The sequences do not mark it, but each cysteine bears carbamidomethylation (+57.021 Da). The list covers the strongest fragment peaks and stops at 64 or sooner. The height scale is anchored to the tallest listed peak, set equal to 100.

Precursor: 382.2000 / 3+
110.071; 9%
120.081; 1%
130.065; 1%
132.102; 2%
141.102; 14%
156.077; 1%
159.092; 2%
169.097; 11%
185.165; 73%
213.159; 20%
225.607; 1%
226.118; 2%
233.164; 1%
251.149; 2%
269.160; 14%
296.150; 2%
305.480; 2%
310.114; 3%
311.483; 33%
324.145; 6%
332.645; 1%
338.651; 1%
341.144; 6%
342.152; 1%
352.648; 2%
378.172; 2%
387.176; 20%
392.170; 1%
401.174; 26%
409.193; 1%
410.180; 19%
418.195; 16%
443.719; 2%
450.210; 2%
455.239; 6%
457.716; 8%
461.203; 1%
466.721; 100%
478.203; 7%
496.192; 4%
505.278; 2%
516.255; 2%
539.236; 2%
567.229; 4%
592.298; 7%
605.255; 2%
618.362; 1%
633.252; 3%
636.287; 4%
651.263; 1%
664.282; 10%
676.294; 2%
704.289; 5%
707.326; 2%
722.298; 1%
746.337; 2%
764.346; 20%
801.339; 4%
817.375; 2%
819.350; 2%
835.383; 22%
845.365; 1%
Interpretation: LVPAGDHWHL (prob. 0.99)
Monoisotopic mass: 1143.5825 Da
Matched intensity: 77%
Protein's organism: Homo sapiens
Neutral mass: 1143.578 Da
Peak identities: immonium H at 110.07; y1 at 132.10; int PA-28 at 141.10; immonium W at 159.09; int PA at 169.10; a2 at 185.17; b2 at 213.16; int PAG at 226.12; y2-18 at 251.15; y2 at 269.16; int HW-28 at 296.15; int GDH at 310.11; y8(3+) at 311.48; int HW at 324.15; int PAGD at 341.14; y7-18(2+) at 409.19; y7(2+) at 418.20; y3 at 455.24; y8-18(2+) at 457.72; int HWH at 461.20; y8(2+) at 466.72; int PAGDH at 478.20; int GDHW at 496.19; y9(2+) at 516.26; y4 at 592.30; int PAGDHW at 664.28; y5 at 707.33; y6-18 at 746.34; y6 at 764.35; y7-18 at 817.38; y7 at 835.38

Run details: Species sampled: Homo sapiens. The method of fragmentation was HCD.